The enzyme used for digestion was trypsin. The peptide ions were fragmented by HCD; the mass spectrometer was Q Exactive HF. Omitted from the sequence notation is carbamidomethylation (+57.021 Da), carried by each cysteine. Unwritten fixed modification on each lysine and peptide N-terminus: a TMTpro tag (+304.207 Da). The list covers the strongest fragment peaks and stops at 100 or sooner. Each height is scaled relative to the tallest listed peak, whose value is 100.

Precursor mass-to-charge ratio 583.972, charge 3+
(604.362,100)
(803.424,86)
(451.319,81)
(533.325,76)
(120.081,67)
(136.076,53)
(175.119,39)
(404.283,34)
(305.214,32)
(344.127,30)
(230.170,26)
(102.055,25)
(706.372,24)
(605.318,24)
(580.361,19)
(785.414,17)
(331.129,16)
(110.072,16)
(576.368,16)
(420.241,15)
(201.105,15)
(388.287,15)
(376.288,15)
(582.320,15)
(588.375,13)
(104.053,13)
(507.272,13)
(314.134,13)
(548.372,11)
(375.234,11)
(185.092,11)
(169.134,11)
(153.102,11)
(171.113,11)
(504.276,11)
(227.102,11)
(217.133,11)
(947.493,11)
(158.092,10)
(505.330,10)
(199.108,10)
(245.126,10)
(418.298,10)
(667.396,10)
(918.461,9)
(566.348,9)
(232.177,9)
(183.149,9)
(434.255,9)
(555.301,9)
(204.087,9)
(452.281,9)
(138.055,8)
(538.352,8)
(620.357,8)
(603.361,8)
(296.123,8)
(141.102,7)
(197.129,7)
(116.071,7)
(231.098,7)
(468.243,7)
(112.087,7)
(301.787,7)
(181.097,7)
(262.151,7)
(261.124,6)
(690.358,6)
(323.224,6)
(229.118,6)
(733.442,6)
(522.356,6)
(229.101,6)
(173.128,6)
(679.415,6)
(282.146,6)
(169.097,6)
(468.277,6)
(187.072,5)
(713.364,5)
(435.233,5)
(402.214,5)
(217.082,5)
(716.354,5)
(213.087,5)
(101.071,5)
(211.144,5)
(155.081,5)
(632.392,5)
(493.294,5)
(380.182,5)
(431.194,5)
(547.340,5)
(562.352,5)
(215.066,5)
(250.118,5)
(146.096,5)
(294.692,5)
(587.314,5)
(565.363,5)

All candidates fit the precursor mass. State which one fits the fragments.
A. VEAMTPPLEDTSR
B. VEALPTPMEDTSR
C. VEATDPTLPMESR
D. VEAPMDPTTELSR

Option: D; peptide: VEAPMDPTTELSR. Matched fragment ions of the b and y series: 5 for A, 5 for B, 5 for C and 13 for D.

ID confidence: 99%
Interpreted peaks: {"imm. E": 102.06, "imm. M": 104.05, "imm. R-NH3": 112.09, "y1-NH3": 158.09, "y1": 175.12, "y2-NH3": 245.13, "y2": 262.15, "internal DPT-H2O": 296.12, "intact tag": 305.21, "internal DPT": 314.13, "internal PMD": 344.13, "y3": 375.23, "a1": 376.29, "y7²⁺": 402.21, "b1": 404.28, "y4": 504.28, "a2": 505.33, "b2": 533.33, "a3": 576.37, "y5-H2O": 587.31, "b3": 604.36, "y5": 605.32, "y6": 706.37, "y7-H2O": 785.41, "y7": 803.42, "y8": 918.46, "b6": 947.49}